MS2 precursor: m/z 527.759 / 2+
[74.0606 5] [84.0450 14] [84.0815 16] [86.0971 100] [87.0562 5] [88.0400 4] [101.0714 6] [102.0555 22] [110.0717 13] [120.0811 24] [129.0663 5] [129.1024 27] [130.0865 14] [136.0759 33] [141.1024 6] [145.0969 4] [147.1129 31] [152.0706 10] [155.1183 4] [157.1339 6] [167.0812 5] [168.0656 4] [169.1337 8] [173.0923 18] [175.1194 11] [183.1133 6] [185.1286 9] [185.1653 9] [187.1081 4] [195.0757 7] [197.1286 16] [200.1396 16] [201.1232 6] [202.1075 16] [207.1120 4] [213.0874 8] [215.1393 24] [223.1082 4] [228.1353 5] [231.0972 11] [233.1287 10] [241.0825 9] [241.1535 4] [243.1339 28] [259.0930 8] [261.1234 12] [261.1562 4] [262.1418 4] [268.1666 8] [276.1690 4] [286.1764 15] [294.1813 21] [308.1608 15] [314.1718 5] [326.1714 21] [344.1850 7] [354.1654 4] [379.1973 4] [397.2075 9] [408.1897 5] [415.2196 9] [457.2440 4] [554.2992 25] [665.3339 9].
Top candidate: EEIEPYFK 99%
PTMs: none | Theoretical neutral mass: 1053.5019 Da | Matched intensity: 59% | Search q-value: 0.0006 | Source protein: Proteasome component Ecm29 N-terminal domain-containing protein (ecps-1, Q18983) | Organism: Caenorhabditis elegans | Observed mass: 1053.503 Da | Residues the ladder does not order: I3-E4
Peak identities:
84.0450	immonium E-H2O
84.0815	immonium K-NH3
86.0971	immonium L/I
102.0555	a1
120.0811	immonium F
129.1024	y1-H2O
130.0865	y1-NH3
136.0759	immonium Y
147.1129	y1
215.1393	internal EI-CO
231.0972	a2
233.1287	internal PY-CO
241.0825	b2-H2O
243.1339	internal EI
259.0930	b2
261.1234	internal PY
276.1690	y2-H2O
294.1813	y2
344.1850	a3
354.1654	b3-H2O
408.1897	internal PYF
457.2440	y3
554.2992	y4
665.3339	y5-H2O

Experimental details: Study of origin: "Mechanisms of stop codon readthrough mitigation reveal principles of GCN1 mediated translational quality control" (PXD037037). The study's record names Caenorhabditis elegans and Homo sapiens. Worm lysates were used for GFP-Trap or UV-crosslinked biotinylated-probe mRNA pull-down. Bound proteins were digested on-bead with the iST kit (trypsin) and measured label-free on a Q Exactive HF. The digest was prepared with trypsin. Setup: Q Exactive HF, HCD.